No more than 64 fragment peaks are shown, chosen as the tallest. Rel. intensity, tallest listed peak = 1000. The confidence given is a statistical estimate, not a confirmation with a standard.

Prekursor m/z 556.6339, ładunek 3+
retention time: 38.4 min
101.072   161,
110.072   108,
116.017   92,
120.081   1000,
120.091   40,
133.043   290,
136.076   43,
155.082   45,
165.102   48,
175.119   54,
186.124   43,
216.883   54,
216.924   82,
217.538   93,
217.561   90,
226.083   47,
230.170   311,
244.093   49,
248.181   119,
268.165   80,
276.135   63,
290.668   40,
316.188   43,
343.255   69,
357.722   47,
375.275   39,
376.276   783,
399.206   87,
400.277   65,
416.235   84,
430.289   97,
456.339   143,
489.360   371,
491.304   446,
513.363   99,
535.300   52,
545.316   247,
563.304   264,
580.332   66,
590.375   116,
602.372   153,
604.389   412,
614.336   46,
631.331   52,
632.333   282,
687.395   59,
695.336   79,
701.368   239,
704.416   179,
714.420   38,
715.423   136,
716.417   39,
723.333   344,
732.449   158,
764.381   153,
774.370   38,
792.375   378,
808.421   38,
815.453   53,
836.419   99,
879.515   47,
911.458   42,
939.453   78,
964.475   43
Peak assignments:
101.072	immonium Q
120.081	immonium F
133.043	immonium C(cam)
230.170	intact tag
376.276	y_1
416.235	b_2
491.304	y_2
563.304	b_3
590.375	y_3
687.395	y_4-NH3
695.336	a_4
704.416	y_4
723.333	b_4
808.421	a_5
815.453	y_5-NH3
836.419	b_5
964.475	b_6
Call: [+229.1629]-EGFC[+57.0215]LQNVDK[+229.1629]
Conf.: 0.99
Could also be: none in contention
Bonds covered: 8 of 9
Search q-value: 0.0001
Protein match: Ribosomal protein S6 kinase (Rps6ka5, D3ZY17)
Residues: 756-765
Precursor neutral mass: 1666.880 Da
Apparently also in the isolation window: [+229.1629]-TVDSC[+57.0215]FQDLK[+229.1629] (3+), giving b_2 430.289, y_2 489.360, b_3 545.316, y_3 604.389, y_4 732.449, b_5 792.375, y_5 879.515

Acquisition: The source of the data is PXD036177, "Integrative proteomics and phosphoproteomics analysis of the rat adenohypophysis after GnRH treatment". The sample was prepared from Rattus norvegicus. Sample conditions: material: adenohypophysis; multiplexed conditions: negative control and GnRH (gonadorelin) treated. Protease used: trypsin. Run on Q Exactive HF, fragmented with HCD.